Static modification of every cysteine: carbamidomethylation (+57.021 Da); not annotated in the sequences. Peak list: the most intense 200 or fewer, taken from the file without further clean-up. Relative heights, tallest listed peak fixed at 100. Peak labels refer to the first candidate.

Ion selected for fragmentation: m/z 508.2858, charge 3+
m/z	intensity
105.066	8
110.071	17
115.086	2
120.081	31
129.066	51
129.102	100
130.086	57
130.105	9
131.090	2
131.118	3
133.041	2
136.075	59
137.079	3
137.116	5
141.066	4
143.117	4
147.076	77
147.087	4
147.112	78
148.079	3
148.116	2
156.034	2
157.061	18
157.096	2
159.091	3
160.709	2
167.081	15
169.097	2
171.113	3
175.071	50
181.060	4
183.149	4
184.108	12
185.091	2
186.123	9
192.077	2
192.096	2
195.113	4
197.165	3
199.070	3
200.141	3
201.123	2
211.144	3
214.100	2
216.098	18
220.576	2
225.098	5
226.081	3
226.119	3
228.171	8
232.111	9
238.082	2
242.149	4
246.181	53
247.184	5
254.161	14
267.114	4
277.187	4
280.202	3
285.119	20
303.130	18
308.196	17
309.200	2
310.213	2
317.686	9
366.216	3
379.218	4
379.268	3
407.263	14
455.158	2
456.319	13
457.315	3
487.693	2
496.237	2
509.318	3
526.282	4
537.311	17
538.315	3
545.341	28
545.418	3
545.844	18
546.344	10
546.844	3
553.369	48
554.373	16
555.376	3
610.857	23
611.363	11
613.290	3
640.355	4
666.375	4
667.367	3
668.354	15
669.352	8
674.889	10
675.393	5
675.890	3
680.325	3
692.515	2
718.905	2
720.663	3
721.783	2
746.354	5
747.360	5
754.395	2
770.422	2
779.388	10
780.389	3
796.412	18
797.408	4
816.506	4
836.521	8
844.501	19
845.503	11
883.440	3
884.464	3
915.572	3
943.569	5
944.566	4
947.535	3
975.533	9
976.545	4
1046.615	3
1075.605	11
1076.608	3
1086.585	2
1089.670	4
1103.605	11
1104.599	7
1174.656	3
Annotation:
| m/z | ion |
|---|---|
| 129.102 | y1-H2O |
| 130.086 | y1-NH3 |
| 130.105 | y1-H2O M+1 |
| 131.090 | y1-NH3 M+1 |
| 147.076 | a2 |
| 147.112 | y1 |
| 148.079 | a2 M+1 |
| 148.116 | y1 M+1 |
| 157.061 | b2-H2O |
| 157.096 | int. PS-CO |
| 167.081 | int. PS-H2O |
| 175.071 | b2 |
| 183.149 | int. PL-CO |
| 185.091 | int. PS |
| 195.113 | int. PP |
| 211.144 | int. PL |
| 216.098 | int. SQ |
| 228.171 | y2-H2O |
| 246.181 | y2 |
| 247.184 | y2 M+1 |
| 254.161 | int. PR |
| 277.187 | y5 2+ |
| 285.119 | b3-H2O |
| 303.130 | b3 |
| 308.196 | int. PPL |
| 309.200 | int. PPL M+1 |
| 310.213 | int. PLV |
| 407.263 | int. VPPL |
| 456.319 | y4 |
| 537.311 | int. PRPSV |
| 538.315 | int. PRPSV M+1 |
| 545.341 | y10 2+ |
| 545.844 | y10 2+ M+1 |
| 546.344 | y10 2+ M+2 |
| 546.844 | y10 2+ M+3 |
| 553.369 | y5 |
| 554.373 | y5 M+1 |
| 555.376 | y5 M+2 |
| 610.857 | y11 2+ |
| 611.363 | y11 2+ M+1 |
| 666.375 | y12-NH3 2+ |
| 674.889 | y12 2+ |
| 675.393 | y12 2+ M+1 |
| 675.890 | y12 2+ M+2 |
| 836.521 | y8 |
| 1089.670 | y10 |
Proposed peptide: SSQMPRPSVPPLVK
Confidence: 99%
Modified residues: none; Chemical formula: C67H115N19O19S; Calculated mass: 1521.8337 Da; Precursor error: +1.2 ppm; Share of listed intensity explained: 61%; Protein: Nucleoporin NDC1 (NDC1, Q9BTX1); Protein's organism: Homo sapiens; Measured neutral mass: 1521.836 Da

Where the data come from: Sample species: Homo sapiens. Sample conditions: material: cultured cells; fraction: HILIC fraction 13. Peptides were produced with trypsin as the protease. The experiment used HCD for fragmentation.